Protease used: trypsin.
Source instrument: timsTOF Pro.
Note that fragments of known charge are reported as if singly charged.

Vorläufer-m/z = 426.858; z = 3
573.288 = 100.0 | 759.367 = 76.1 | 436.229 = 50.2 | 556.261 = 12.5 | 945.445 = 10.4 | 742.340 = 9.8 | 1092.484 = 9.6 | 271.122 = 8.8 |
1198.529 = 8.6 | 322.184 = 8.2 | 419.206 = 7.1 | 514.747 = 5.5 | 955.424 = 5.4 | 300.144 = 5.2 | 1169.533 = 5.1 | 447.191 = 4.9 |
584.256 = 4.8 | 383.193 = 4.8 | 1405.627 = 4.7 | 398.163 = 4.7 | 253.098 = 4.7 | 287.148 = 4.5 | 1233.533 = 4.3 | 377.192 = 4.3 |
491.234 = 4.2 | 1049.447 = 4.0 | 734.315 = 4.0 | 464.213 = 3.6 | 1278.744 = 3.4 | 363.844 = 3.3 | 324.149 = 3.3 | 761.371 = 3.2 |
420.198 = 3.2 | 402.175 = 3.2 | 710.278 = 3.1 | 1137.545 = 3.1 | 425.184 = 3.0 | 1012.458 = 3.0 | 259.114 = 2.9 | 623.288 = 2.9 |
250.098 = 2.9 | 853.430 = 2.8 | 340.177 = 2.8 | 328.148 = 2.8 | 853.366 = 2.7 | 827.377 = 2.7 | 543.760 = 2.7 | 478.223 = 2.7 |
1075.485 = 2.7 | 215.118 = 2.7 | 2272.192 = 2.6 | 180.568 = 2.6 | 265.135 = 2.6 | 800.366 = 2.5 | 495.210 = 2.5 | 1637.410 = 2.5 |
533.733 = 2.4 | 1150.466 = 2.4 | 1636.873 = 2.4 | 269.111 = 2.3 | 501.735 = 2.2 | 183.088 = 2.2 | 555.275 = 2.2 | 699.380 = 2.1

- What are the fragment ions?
  y4+ at 573.288, y5+ at 759.367, y3+ at 436.229, y4-NH3+ at 556.261, y6+ at 945.445, y5-NH3+ at 742.340, y7+ at 1092.484, y2+ at 322.184, y3-NH3+ at 419.206, y4++ at 287.148, y4-H2O+ at 555.275

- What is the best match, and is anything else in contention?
  - WM[Oxidation]WWHNFR | very strong, 99%